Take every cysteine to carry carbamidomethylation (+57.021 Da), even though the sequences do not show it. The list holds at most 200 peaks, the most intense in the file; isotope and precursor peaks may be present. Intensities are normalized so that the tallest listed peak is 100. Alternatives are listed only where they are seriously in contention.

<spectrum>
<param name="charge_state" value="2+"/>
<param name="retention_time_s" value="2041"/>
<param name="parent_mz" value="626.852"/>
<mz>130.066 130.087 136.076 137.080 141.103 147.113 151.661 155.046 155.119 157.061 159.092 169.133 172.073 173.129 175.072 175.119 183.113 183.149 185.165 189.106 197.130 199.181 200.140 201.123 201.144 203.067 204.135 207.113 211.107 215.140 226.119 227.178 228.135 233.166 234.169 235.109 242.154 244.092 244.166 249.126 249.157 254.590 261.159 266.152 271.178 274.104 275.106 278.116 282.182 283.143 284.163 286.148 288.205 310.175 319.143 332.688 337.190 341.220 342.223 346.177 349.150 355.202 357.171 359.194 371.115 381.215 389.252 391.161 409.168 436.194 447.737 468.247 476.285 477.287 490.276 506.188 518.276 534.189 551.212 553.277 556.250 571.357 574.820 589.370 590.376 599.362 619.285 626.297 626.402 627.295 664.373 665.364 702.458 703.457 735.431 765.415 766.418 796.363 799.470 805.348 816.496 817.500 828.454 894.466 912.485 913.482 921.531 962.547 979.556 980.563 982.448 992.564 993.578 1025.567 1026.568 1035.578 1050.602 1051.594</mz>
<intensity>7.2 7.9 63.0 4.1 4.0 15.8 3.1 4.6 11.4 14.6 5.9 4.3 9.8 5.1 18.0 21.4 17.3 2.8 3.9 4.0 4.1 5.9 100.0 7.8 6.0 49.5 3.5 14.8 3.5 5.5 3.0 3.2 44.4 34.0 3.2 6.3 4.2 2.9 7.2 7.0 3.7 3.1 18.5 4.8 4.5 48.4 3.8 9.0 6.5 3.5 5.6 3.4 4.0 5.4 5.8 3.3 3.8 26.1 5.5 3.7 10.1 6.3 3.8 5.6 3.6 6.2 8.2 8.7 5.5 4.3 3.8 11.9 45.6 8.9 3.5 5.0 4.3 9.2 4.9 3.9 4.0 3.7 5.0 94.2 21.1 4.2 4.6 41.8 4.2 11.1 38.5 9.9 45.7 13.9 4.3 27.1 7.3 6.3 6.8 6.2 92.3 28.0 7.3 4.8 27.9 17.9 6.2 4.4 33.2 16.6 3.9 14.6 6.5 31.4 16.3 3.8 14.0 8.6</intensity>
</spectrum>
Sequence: NLLFTPVSAYK (confidence 99%)
Matched intensity: 31%; Precursor neutral mass: 1251.689 Da
Peak annotations: y1 (147.113), y2 (310.175), y3 (381.215), y4 (468.247), y5(2+) (284.163), y6 (664.373), y6(2+) (332.688), y7 (765.415), y8 (912.485), y9 (1025.567), b2 (228.135), b3 (341.220), y1-NH3 (130.087), y8-H2O (894.466), y8-H2O(2+) (447.737), b2-NH3 (211.107), a2 (200.140), int. FTP (346.177), imm. Y (136.076), imm. Y isotope (137.080), a2 isotope (201.144), b3 isotope (342.223), y7 isotope (766.418), y8 isotope (913.482), y9 isotope (1026.568)

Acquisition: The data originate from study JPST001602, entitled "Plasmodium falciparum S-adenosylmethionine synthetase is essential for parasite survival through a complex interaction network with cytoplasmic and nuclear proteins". Sample details: organism: Plasmodium falciparum; strain: NF54; extract: streptavidin pull-down of biotinylated proteins; method: nanoLC-MS/MS Orbitrap Exploris 480 DDA positive mode. The peptides come from proteins digested with trypsin. Fragmentation type: HCD.